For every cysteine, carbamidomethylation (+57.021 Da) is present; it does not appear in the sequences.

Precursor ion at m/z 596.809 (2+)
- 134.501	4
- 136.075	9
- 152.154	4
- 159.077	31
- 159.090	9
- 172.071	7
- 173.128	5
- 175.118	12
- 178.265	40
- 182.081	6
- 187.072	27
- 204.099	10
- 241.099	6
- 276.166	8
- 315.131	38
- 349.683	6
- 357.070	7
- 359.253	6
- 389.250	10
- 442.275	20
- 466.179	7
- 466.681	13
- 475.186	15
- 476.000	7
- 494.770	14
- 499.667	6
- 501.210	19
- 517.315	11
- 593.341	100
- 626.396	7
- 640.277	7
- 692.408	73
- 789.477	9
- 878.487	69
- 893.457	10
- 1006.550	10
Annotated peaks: 175.118 (y1 +R) | 276.166 (y2 +T) | 389.250 (y3 +I) | 593.341 (y5 +GF) | 692.408 (y6 +V) | 878.487 (y7 +W) | 1006.550 (y8 +Q) | 187.072 (b2 +DA) | 315.131 (b3 +Q) | 501.210 (b4 +W) | 494.770 (y8-H2O++) | 640.277 (b6-NH3) | 159.077 (a2) | 159.090 (immonium W)
ID: DAQWVGFITR
Posterior probability: 99%
Modifications: none
Formula: C55H81N15O15
Matched intensity: 67%
Bond coverage: 7 of 9
Protein match: Acid ceramidase (Asah1, Q9WV54)
Location: 244-253
Taxon: Mus musculus

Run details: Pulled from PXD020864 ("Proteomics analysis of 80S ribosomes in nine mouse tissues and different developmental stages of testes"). Biological source: Mus musculus. The sample: material: liver; time: adult; extract: 80S ribosome (monosome) proteins. enzyme=trypsin. Instrument: Orbitrap Fusion Lumos; fragmentation: HCD.